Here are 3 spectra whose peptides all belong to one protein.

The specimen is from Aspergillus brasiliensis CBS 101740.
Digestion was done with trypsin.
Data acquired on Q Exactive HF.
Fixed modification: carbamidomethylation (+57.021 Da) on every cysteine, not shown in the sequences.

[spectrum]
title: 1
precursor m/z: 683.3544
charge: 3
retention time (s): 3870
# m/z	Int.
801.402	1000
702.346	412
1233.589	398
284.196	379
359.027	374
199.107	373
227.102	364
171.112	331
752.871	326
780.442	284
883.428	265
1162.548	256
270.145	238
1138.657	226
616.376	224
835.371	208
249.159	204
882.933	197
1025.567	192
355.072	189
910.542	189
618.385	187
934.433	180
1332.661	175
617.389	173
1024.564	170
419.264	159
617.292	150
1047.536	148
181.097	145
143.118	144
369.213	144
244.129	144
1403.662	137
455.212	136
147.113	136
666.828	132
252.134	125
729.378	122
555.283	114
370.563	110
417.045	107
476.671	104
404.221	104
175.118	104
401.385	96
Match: LGIYPTAVADIVGRDECAK, 99%
Peak assignments: 143.118 = a2+ | 147.113 = y1+ | 171.112 = b2+ | 181.097 = internal PT-H2O | 199.107 = internal PT | 252.134 = internal PTA-H2O | 270.145 = internal PTA | 284.196 = b3+ | 369.213 = internal PTAV | 617.292 = y11++ | 666.828 = y12++ | 702.346 = y13++ | 752.871 = y14++ | 801.402 = y15++ | 835.371 = y7+ | 882.933 = y16++ | 883.428 = y16++ iso1 | 934.433 = y8+ | 1047.536 = y9+ | 1162.548 = y10+ | 1233.589 = y11+ | 1332.661 = y12+

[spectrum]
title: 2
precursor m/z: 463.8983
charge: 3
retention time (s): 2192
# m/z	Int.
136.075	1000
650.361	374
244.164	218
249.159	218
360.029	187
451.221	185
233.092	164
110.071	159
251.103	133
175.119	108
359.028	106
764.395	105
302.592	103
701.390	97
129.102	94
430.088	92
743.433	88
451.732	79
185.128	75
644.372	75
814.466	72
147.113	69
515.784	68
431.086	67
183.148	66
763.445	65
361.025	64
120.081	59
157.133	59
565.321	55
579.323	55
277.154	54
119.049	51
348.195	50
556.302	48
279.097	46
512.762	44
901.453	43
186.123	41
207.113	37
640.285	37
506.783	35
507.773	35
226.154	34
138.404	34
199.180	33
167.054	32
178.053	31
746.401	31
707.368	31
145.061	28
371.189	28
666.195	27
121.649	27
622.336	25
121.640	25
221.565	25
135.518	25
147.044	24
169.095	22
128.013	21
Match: YDPLHGGFSTAPK, 99%
Peak assignments: 110.071 = imm. H | 120.081 = imm. F | 129.102 = y1-H2O+ | 136.075 = imm. Y | 147.113 = y1+ | 169.095 = internal AP | 226.154 = y2-H2O+ | 244.164 = y2+ | 251.103 = a2+ | 279.097 = b2+ | 451.221 = y9++ | 507.773 = y10++ | 556.302 = y11++ | 650.361 = y6+ | 707.368 = y7+ | 764.395 = y8+ | 901.453 = y9+

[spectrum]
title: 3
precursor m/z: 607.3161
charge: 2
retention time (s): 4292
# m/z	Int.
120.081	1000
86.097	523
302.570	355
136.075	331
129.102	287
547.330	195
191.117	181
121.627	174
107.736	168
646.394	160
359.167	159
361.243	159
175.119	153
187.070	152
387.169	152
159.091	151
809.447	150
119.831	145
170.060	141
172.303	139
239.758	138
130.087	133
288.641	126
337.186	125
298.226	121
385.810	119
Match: EGAFYVWTLK, 99%
Peak assignments: 86.097 = imm. L/I | 120.081 = imm. F | 129.102 = y1-H2O+ | 130.087 = y1-NH3+ | 136.075 = imm. Y | 159.091 = imm. W | 187.070 = b2+ | 361.243 = y3+ | 387.169 = b4-H2O+ | 547.330 = y4+ | 646.394 = y5+ | 809.447 = y6+

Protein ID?
Spermatogenesis-associated protein 20-like TRX domain-containing protein (ASPBRDRAFT_194611, A0A1L9UPU2).

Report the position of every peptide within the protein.
YDPLHGGFSTAPK (223-235), LGIYPTAVADIVGRDECAK (248-266), EGAFYVWTLK (373-382).

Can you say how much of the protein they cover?
The coverage comes to 42 of 784 residues, or 5%.